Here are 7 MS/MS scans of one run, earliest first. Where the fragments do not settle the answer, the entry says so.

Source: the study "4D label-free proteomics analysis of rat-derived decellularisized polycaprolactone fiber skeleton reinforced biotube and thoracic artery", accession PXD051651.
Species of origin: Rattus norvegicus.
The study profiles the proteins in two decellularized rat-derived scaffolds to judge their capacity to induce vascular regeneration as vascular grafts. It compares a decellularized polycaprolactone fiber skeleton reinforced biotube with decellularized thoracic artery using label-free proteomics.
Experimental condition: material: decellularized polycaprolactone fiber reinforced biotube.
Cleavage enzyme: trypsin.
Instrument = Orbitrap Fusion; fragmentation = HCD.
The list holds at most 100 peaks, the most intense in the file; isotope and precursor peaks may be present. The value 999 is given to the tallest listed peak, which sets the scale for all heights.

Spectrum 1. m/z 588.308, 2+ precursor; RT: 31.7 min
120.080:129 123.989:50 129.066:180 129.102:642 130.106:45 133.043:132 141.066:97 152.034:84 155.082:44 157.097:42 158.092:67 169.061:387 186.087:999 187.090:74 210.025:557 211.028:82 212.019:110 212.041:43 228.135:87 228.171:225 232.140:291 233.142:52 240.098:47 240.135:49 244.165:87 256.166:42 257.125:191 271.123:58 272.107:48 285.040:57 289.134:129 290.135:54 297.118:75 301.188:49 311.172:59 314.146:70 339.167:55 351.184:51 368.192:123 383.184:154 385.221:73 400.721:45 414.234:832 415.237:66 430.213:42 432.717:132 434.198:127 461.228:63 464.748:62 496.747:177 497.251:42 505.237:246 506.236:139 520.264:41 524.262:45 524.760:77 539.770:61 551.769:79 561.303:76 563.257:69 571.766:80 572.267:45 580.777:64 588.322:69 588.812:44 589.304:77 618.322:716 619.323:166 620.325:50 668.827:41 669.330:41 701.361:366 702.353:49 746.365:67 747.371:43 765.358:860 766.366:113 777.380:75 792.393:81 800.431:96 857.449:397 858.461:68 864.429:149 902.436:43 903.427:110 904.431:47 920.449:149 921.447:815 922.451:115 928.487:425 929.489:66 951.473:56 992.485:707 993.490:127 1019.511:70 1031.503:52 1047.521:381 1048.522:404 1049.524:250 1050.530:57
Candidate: KPGFQLASDGR (fairly confident, 90%)
Precursor neutral mass: 1174.601 Da
Labelled peaks:
232.140,y2
434.198,y4
505.237,y5
618.322,y6
746.365,y7
1047.521,y10
524.262,y10(2+)
158.092,y1-17
120.080,imm. F
233.142,y2 M+1
506.236,y5 M+1
619.323,y6 M+1
620.325,y6 M+2
747.371,y7 M+1
1048.522,y10 M+1
1049.524,y10 M+2
1050.530,y10 M+3

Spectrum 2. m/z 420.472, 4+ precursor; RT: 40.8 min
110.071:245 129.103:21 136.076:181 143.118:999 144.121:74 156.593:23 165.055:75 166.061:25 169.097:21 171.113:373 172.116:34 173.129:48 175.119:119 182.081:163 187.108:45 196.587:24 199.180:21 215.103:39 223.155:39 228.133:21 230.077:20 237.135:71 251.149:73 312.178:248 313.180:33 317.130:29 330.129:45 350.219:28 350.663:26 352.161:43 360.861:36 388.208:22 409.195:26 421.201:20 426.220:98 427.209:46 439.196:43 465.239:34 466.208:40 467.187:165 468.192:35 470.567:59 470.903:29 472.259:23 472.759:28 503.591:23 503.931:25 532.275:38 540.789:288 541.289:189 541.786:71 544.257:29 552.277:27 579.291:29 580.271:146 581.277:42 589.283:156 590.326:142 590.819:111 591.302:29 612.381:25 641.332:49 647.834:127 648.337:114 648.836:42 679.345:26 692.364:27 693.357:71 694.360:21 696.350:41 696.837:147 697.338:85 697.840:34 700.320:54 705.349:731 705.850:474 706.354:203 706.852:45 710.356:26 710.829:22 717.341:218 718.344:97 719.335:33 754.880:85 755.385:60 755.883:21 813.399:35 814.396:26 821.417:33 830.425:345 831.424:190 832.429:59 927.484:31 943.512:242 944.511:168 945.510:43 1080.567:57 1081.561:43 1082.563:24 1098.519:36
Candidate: VAVN(deam)DVHLLQYNHR (confident, 99%)
Precursor neutral mass: 1677.859 Da
Labelled peaks:
175.119,y1
312.178,y2
156.593,y2(2+)
426.220,y3
589.283,y4
717.341,y5
830.425,y6
943.512,y7
472.259,y7(2+)
1080.567,y8
540.789,y8(2+)
360.861,y8(3+)
590.326,y9(2+)
647.834,y10(2+)
705.349,y11(2+)
470.567,y11(3+)
754.880,y12(2+)
503.591,y12(3+)
171.113,b2
409.195,y3-17
700.320,y5-17
350.663,y5-17(2+)
813.399,y6-17
532.275,y8-17(2+)
696.350,y11-18(2+)
696.837,y11-17(2+)
719.335,b7-17
472.759,b9-18(2+)
143.118,a2
187.108,int VN(deam)-28
215.103,int VN(deam)
223.155,int HL-28
237.135,int VH
251.149,int HL
330.129,int VN(deam)D
350.219,int VHL
352.161,int DVH
467.187,int N(deam)DVH
110.071,imm. H
136.076,imm. Y
144.121,a2 M+1
172.116,b2 M+1
313.180,y2 M+1
468.192,int N(deam)DVH M+1
470.903,y11(3+) M+1
541.289,y8(2+) M+1
541.786,y8(2+) M+2
648.337,y10(2+) M+1
648.836,y10(2+) M+2
697.338,y11-17(2+) M+1
697.840,y11-17(2+) M+2
705.850,y11(2+) M+1
706.354,y11(2+) M+2
706.852,y11(2+) M+3
718.344,y5 M+1
755.385,y12(2+) M+1
755.883,y12(2+) M+2
814.396,y6-17 M+1
831.424,y6 M+1
832.429,y6 M+2
944.511,y7 M+1
945.510,y7 M+2
1081.561,y8 M+1
1082.563,y8 M+2

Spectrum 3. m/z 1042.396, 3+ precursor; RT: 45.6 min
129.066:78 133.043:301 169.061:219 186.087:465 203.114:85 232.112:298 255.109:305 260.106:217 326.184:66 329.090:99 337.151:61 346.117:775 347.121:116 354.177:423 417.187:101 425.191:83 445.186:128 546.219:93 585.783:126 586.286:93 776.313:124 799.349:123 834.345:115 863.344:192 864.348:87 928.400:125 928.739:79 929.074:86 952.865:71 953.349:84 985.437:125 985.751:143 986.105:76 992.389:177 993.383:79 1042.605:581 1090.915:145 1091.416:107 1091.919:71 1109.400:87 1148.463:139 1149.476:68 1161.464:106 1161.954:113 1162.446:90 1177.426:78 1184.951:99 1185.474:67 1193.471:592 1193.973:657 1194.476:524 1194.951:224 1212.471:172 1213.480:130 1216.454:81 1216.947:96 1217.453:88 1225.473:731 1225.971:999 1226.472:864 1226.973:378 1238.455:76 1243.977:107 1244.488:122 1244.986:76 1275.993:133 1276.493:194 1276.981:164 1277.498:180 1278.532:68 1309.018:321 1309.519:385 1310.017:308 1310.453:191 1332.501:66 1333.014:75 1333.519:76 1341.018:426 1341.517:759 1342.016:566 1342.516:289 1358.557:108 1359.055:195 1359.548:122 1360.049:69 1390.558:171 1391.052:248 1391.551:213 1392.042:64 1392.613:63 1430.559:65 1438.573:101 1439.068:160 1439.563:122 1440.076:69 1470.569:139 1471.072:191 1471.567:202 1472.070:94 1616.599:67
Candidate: GQC(cam)VNTP(ox)GDFEC(cam)KC(cam)DEGYESGFM(diox)MMK (tentative, 40%)
Precursor neutral mass: 3124.166 Da
Labelled peaks:
776.313,y6
863.344,y7
992.389,y8
1212.471,y10
1616.599,y13
952.865,y15(2+)
1090.915,y17(2+)
1341.018,y22(2+)
1390.558,y23(2+)
1470.569,y24(2+)
186.087,b2
346.117,b3
445.186,b4
1332.501,y22-17(2+)
169.061,b2-17
329.090,b3-17
1194.951,b21-18(2+)
133.043,imm. C(cam)
347.121,b3 M+1
864.348,y7 M+1
1091.416,y17(2+) M+1
1091.919,y17(2+) M+2
1213.480,y10 M+1
1341.517,y22(2+) M+1
1342.016,y22(2+) M+2
1342.516,y22(2+) M+3
1391.052,y23(2+) M+1
1391.551,y23(2+) M+2
1392.042,y23(2+) M+3
1471.072,y24(2+) M+1
1471.567,y24(2+) M+2
1472.070,y24(2+) M+3

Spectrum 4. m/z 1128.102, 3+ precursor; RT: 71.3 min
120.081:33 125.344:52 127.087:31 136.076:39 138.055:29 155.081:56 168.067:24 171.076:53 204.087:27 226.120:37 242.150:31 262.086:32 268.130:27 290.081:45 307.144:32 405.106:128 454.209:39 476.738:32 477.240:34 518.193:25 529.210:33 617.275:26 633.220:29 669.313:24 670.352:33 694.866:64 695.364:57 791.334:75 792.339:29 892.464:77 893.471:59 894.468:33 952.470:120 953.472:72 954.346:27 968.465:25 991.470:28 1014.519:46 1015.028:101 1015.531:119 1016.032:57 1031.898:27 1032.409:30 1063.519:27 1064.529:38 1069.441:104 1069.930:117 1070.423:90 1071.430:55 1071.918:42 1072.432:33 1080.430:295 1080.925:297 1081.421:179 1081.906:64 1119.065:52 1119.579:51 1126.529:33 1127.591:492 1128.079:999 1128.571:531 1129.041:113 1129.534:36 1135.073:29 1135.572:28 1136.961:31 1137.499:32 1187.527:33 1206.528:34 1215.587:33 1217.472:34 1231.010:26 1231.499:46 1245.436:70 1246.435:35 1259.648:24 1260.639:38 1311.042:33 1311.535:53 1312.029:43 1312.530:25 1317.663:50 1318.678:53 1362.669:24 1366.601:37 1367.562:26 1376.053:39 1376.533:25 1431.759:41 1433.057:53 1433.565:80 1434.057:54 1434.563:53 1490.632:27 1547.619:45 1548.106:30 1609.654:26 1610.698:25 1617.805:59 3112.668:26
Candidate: C(cam)EDIDEC(cam)STIPGVC(cam)DGGEC(cam)TNTVSSYFC(cam)K + a sodium ion in place of a proton (+21.982 Da) (site open) (fairly confident, 90%)
Precursor neutral mass: 3381.284 Da
Labelled peaks:
307.144,y2
454.209,y3
617.275,y4
791.334,y6
991.470,y8
1206.528,y10
1366.601,y11
1609.654,y14
1031.898,y18(2+)
1080.430,y19(2+)
1136.961,y20(2+)
1231.010,y22(2+)
1311.042,y23(2+)
1433.057,y25(2+)
290.081,b2
405.106,b3
518.193,b4
633.220,b5
1071.918,y19-17(2+)
262.086,a2
120.081,imm. F
136.076,imm. Y
792.339,y6 M+1
1032.409,y18(2+) M+1
1080.925,y19(2+) M+1
1081.421,y19(2+) M+2
1311.535,y23(2+) M+1
1312.029,y23(2+) M+2
1312.530,y23(2+) M+3
1433.565,y25(2+) M+1
1434.057,y25(2+) M+2
1434.563,y25(2+) M+3

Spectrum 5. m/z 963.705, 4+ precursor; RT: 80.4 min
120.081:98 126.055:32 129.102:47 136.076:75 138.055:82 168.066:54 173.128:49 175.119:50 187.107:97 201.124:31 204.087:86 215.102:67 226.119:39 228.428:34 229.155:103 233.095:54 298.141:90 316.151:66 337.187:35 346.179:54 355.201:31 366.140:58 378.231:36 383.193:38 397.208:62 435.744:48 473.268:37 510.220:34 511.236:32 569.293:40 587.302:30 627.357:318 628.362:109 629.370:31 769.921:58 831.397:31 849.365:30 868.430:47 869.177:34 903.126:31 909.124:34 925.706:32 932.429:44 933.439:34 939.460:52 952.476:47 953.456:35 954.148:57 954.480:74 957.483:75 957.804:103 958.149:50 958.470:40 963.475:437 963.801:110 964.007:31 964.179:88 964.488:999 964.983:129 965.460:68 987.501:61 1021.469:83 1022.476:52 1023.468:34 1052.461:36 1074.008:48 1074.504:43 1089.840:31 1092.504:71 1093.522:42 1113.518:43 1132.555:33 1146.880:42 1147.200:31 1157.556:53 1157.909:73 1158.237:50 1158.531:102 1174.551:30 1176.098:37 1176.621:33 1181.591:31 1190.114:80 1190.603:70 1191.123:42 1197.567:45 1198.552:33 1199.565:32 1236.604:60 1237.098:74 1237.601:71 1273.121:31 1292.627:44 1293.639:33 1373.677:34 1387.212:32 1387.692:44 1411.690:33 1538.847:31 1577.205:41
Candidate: DVTVTAIGIGDMFHETHESENLYSIAC(triox)DKPQQVR (tentative, 40%)
Precursor neutral mass: 3850.791 Da
Labelled peaks:
175.119,y1
627.357,y5
378.231,y6(2+)
435.744,y7(2+)
1021.469,y8
511.236,y8(2+)
1092.504,y9
1292.627,y11
215.102,b2
316.151,b3
587.302,b6
1074.008,y18-18(2+)
298.141,b3-18
397.208,b4-18
569.293,b6-18
187.107,a2
120.081,imm. F
136.076,imm. Y
628.362,y5 M+1
629.370,y5 M+2
1022.476,y8 M+1
1074.504,y18-18(2+) M+1
1293.639,y11 M+1

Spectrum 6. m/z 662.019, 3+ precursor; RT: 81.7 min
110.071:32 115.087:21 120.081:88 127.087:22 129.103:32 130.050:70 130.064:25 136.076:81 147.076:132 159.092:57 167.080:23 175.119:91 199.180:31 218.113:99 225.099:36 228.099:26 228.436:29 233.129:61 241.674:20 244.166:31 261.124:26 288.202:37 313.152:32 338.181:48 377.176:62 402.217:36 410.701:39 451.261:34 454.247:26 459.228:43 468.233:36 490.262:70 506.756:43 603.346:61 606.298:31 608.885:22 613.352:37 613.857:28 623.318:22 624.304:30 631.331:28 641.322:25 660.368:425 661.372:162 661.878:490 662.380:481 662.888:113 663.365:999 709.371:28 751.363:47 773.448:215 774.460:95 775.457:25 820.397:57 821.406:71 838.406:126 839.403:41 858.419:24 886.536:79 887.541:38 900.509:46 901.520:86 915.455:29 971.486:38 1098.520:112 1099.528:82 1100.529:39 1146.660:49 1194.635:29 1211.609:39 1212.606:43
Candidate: SHLLGDAGSPYLIGLISDR (confident, 99%)
Precursor neutral mass: 1983.035 Da
Labelled peaks:
175.119,y1
377.176,y3
490.262,y4
603.346,y5
660.368,y6
773.448,y7
886.536,y8
1146.660,y10
225.099,b2
338.181,b3
451.261,b4
623.318,b6
751.363,b8
838.406,b9
468.233,b10(2+)
1098.520,b11
1211.609,b12
606.298,b12(2+)
820.397,b9-18
410.701,b9-18(2+)
459.228,b10-18(2+)
233.129,int PY-28
261.124,int PY
313.152,int AGSP
110.071,imm. H
136.076,imm. Y
661.372,y6 M+1
839.403,b9 M+1
887.541,y8 M+1
1099.528,b11 M+1
1100.529,b11 M+2
1212.606,b12 M+1

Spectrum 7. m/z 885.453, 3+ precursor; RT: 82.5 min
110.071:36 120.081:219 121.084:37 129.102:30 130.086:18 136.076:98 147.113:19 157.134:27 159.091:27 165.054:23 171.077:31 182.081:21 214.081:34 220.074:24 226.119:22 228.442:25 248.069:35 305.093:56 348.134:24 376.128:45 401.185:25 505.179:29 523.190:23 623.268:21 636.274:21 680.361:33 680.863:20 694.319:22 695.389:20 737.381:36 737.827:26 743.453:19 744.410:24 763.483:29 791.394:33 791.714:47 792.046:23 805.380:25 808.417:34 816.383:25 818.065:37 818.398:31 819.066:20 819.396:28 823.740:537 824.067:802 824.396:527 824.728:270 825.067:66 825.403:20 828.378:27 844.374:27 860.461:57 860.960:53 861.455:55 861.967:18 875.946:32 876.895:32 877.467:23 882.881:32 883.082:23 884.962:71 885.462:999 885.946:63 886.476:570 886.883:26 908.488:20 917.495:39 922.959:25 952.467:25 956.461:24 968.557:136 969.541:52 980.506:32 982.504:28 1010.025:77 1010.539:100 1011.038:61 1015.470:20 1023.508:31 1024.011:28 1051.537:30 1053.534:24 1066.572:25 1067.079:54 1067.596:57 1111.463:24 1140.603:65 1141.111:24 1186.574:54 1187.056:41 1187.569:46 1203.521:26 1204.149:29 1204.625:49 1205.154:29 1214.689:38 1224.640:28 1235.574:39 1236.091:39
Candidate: SC(cam)GAFLGELPN(deam)GHVFVPQNLQLGAK (leaning, 80%)
Precursor neutral mass: 2653.337 Da
Labelled peaks:
147.113,y1
743.453,y7
968.557,y9
1214.689,y11
860.461,y16(2+)
1010.025,y19(2+)
1066.572,y20(2+)
1204.149,y23(2+)
248.069,b2
305.093,b3
376.128,b4
523.190,b5
636.274,b6
956.461,b18(2+)
129.102,y1-18
130.086,y1-17
908.488,y17-17(2+)
505.179,b5-18
220.074,a2
348.134,a4
110.071,imm. H
120.081,imm. F
121.084,imm. F M+1
860.960,y16(2+) M+1
861.455,y16(2+) M+2
1067.079,y20(2+) M+1